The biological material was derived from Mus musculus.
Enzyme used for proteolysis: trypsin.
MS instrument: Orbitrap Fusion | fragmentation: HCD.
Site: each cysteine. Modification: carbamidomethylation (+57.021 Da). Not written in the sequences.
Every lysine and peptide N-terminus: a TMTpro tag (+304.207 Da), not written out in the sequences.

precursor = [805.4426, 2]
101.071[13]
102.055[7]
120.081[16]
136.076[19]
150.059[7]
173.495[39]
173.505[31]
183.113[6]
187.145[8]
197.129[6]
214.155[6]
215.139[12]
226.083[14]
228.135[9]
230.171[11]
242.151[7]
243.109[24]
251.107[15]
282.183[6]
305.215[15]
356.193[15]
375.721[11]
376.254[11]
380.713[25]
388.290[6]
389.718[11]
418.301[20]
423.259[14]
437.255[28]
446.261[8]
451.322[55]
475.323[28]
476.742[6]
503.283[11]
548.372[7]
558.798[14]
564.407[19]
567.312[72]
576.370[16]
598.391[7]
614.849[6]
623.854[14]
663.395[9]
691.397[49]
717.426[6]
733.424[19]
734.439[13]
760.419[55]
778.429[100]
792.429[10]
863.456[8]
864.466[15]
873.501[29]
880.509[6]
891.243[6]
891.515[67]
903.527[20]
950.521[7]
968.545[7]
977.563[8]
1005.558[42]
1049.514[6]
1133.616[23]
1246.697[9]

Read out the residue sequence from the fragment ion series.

Charge 2+ and m/z 805.4426 put the neutral mass of the precursor at 1608.871 Da.

Stepping through the b ions from the N-terminus, beginning from a proton (1.007):
b1 376.254: +375.247 = A with the terminal +304.21
b2 475.323: +99.069 = V
b3 576.370: +101.047 = T
b4 691.397: +115.027 = D
b5 778.429: +87.032 = S
b6 891.515: +113.086 = L/I
b7 1005.558: +114.043 = N
b8 1133.616: +128.058 = Q
b9 1246.697: +113.081 = L/I
Last b ion to MH+ minus water: 345.17 = an open gap

These singly charged ions give only part of the sequence: AVTDSLNQL[345.17]. I and L are not distinguished.

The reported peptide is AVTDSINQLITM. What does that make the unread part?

345.17 = ITM (calculated 345.172)
The peptide's calculated mass is 1608.872 Da.

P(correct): 0.99
Fragment ions: 778.429 b5 | 891.515 b6 | 760.419 b5-H2O | 691.397 b4 | 1005.558 b7 | 873.501 b6-H2O | 475.323 b2 | 1133.616 b8 | 576.370 b3 | 305.215 tag ion | 251.107 y2 | 356.193 int(INQ) | 101.071 imm. Q | 376.254 b1 | 1246.697 b9 | 977.563 a7 | 150.059 y1 | 548.372 a3